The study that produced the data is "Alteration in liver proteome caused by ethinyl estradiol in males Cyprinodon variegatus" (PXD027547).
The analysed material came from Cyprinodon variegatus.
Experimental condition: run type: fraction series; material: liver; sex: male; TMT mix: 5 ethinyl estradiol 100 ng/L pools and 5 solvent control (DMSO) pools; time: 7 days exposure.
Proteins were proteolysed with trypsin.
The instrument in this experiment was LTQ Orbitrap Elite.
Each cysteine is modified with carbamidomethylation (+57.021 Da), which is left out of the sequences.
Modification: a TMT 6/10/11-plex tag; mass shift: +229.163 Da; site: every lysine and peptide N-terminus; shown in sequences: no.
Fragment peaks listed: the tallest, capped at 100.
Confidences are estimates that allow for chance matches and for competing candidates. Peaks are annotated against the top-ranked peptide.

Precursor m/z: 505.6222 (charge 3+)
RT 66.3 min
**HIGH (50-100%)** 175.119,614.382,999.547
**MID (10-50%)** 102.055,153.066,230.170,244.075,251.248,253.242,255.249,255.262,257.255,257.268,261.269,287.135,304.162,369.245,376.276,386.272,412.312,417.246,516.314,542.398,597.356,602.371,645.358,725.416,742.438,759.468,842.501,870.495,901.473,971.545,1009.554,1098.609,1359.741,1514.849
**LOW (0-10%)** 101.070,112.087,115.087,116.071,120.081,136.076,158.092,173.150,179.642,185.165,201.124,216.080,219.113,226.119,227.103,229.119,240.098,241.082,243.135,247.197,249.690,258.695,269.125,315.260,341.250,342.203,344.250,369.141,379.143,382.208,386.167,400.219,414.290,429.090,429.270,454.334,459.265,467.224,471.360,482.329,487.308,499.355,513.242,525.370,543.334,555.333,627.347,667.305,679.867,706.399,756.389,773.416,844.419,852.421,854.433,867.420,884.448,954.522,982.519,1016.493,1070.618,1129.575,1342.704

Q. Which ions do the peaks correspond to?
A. 101.07 (immonium Q), 102.06 (immonium E), 112.09 (immonium R-NH3), 158.09 (y1-NH3), 175.12 (y1), 201.12 (int. ID-CO), 229.12 (int. ID), 230.17 (intact tag), 243.14 (int. LE), 287.14 (y2-NH3), 304.16 (y2), 342.20 (int. EVL), 386.17 (int. QQE), 386.27 (b1), 400.22 (y3-NH3), 417.25 (y3), 471.36 (a2), 482.33 (b2-NH3), 499.36 (b2), 516.31 (y4), 597.36 (b3-NH3), 614.38 (b3), 627.35 (y5-H2O), 645.36 (y5), 725.42 (b4-NH3), 742.44 (b4), 756.39 (y6-NH3), 773.42 (y6), 842.50 (a5), 870.50 (b5), 884.45 (y7-NH3), 901.47 (y7), 971.55 (a6), 982.52 (b6-NH3), 999.55 (b6), 1016.49 (y8), 1070.62 (a7), 1098.61 (b7), 1129.58 (y9), 1514.85 (prec)

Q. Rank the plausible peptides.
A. RIDQQEVLER (confident)

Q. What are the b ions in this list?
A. b1, b2, b3, b4, b5, b6 and b7.

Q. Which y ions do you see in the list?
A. y1, y2, y3, y4, y5, y6, y7, y8 and y9.